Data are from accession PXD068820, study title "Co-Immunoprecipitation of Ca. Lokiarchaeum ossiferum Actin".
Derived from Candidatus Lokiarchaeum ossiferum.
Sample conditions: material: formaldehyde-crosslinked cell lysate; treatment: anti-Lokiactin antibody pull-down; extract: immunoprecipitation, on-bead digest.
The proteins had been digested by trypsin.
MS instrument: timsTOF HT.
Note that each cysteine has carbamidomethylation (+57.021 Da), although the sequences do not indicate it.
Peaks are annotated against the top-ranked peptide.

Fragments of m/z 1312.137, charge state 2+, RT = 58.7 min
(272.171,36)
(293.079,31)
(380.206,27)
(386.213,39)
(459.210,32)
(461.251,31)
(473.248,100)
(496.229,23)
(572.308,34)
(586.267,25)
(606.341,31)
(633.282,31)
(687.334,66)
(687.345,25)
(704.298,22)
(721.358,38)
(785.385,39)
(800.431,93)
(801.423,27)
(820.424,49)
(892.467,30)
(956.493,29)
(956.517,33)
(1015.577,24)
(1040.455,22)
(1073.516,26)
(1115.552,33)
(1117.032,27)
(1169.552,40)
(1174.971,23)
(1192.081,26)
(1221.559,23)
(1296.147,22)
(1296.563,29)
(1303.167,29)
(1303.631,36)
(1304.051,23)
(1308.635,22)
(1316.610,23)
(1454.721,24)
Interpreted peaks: 272.171 (y2 +PR); 386.213 (y3 +N); 473.248 (y4 +S); 572.308 (y5 +V); 687.345 (y6 +D); 800.431 (y7 +L); 956.517 (y9 +GV); 1454.721 (y13); 721.358 (b7); 820.424 (b8 +V); 1169.552 (b11 +ADY); 1316.610 (b12 +F); 633.282 (b6-NH3); 1303.631 (precursor-NH3 2+)
Proposed sequence: IYTTNGAVADYFSTYGVLDVSNPR
Certainty: high, 90%
Next best: none close
Modifications: none
Formula: C118H175N29O39
Monoisotopic mass: 2622.2602 Da
Explained intensity: 45%
Bonds covered: 11 of 23
From protein: Crotonobetainyl-CoA reductase (NEF87_003131, A0ABY6HW85)
Location: 184-207